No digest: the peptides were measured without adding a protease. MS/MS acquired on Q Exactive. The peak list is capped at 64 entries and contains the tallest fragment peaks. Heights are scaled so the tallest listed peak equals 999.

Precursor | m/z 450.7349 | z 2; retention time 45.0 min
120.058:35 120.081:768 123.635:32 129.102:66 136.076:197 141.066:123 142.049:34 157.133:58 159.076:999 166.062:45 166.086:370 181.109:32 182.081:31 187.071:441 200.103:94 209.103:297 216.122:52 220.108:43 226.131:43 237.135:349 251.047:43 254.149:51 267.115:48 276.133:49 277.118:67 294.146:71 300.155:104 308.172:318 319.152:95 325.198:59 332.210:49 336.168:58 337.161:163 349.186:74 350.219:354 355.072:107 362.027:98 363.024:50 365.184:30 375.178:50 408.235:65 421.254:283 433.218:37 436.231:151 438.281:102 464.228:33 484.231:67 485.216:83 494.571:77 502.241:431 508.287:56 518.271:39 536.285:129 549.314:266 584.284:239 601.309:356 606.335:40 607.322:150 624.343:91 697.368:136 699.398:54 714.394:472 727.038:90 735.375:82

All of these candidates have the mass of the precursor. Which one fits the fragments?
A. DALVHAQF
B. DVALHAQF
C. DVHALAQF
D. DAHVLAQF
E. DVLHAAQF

A, which is DALVHAQF. How many b and y ions match? 11 for A, 8 for B, 7 for C, 8 for D and 6 for E.

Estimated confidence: 99%
Fragment matches:
- 159.076: a2+
- 120.081: F immonium
- 714.394: y6+
- 187.071: b2+
- 502.241: y4+
- 166.086: y1+
- 601.309: y5+
- 350.219: internal-LVH
- 237.135: internal-VH
- 308.172: internal-VHA
- 209.103: internal-HA
- 421.254: internal-ALVH
- 584.284: y5-NH3+
- 337.161: internal-HAQ
- 436.231: internal-VHAQ
- 607.322: b6+
- 697.368: y6-NH3+
- 536.285: b5+
- 300.155: b3+
- 200.103: internal-AQ
- 485.216: y4-NH3+
- 735.375: b7+
- 349.186: y6-NH3++
- 294.146: y2+
- 484.231: y4-H2O+
- 277.118: y2-NH3+
- 508.287: a5+
- 276.133: y2-H2O+
- 518.271: b5-H2O+
- 181.109: internal-HA-CO
- 365.184: y3+